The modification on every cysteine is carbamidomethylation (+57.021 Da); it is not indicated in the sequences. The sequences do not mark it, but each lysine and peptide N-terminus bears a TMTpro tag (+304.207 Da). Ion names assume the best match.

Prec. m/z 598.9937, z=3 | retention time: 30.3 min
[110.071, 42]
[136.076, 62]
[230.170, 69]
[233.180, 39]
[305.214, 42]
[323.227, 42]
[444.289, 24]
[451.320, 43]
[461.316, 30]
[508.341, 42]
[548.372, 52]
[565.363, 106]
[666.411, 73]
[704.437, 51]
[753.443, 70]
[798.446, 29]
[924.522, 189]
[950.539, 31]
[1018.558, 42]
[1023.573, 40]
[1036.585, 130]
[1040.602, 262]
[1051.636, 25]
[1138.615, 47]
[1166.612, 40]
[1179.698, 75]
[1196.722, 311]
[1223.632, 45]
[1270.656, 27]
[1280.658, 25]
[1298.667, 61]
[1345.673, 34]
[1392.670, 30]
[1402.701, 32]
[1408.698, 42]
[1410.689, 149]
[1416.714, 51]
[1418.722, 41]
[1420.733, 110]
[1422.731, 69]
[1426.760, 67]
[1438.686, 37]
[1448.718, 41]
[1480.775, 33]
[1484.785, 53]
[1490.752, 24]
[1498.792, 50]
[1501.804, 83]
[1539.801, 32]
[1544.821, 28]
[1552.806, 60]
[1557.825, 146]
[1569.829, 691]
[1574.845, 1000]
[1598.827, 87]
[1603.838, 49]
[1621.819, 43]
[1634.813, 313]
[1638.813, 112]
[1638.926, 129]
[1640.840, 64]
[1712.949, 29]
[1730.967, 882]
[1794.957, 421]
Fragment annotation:
451.320,y1
508.341,y2
565.363,y3
666.411,y4
753.443,y5
461.316,b1
1270.656,y10-CH4SO
1166.612,b8-CH4SO
1223.632,b9-CH4SO
1280.658,b10-CH4SO
1794.957,precursor
136.076,immonium Y
305.214,tag ion
First choice: RPSSM[Oxidation]YSTGGK
Posterior probability: 90%
Precursor mass error: +0.1 ppm
Share of listed intensity explained: 14%
Cleavages seen: 6 of 10
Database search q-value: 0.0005
Protein match: Tripartite motif-containing protein 3 (Trim3, O70277)
Position in protein: 452-462
Species: Rattus norvegicus
Observed mass: 1793.959 Da
Residues the ladder does not order: P2-Y6

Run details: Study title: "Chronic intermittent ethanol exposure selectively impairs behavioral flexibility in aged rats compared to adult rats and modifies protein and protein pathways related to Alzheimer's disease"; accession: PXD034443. Source organism: Rattus norvegicus. Recorded for this sample: material: hippocampus; time: young adult (8 weeks old at start); tmt mix: ethanol gavage and water gavage rats; fraction: 8. Digest: trypsin. Run on Q Exactive HF.